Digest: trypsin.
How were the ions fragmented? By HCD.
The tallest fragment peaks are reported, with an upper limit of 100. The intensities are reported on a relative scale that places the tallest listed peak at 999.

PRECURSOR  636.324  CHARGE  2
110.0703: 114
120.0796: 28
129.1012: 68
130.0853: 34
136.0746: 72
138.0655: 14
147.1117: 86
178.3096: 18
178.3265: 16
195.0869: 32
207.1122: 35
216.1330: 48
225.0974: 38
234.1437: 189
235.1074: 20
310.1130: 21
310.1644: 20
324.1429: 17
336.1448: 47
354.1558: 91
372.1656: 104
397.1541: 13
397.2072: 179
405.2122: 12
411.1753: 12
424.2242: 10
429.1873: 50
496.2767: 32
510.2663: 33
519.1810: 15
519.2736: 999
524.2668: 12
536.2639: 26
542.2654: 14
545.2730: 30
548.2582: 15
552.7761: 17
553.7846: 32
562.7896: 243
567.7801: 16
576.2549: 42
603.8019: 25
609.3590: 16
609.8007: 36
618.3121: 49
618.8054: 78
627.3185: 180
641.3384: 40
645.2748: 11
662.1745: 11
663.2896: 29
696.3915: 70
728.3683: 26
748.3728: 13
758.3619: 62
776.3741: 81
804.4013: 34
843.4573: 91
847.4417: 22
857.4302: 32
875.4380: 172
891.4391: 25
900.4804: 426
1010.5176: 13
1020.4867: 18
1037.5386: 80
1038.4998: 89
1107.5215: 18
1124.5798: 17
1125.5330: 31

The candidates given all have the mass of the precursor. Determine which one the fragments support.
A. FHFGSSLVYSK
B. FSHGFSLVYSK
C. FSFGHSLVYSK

Option: B; peptide: FSHGFSLVYSK. b and y ion matches: 14 for A, 21 for B and 17 for C.

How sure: 99%
Labelled peaks: 147.1117 y1, 234.1437 y2, 397.2072 y3, 496.2767 y4, 609.3590 y5, 696.3915 y6, 843.4573 y7, 900.4804 y8, 1037.5386 y9, 519.2736 y9(2+), 1124.5798 y10, 562.7896 y10(2+), 235.1074 b2, 372.1656 b3, 429.1873 b4, 576.2549 b5, 663.2896 b6, 776.3741 b7, 875.4380 b8, 1038.4998 b9, 1125.5330 b10, 129.1012 y1-18, 130.0853 y1-17, 216.1330 y2-18, 510.2663 y9-18(2+), 553.7846 y10-18(2+), 354.1558 b3-18, 411.1753 b4-18, 645.2748 b6-18, 758.3619 b7-18, 857.4302 b8-18, 1020.4867 b9-18, 1107.5215 b10-18, 207.1122 a2, 548.2582 a5, 748.3728 a7, 847.4417 a8, 627.3185 p-18(2+), 195.0869 internal-HG, 225.0974 internal-SH, 405.2122 internal-GFSL, 110.0703 Imm-H, 120.0796 Imm-F, 136.0746 Imm-Y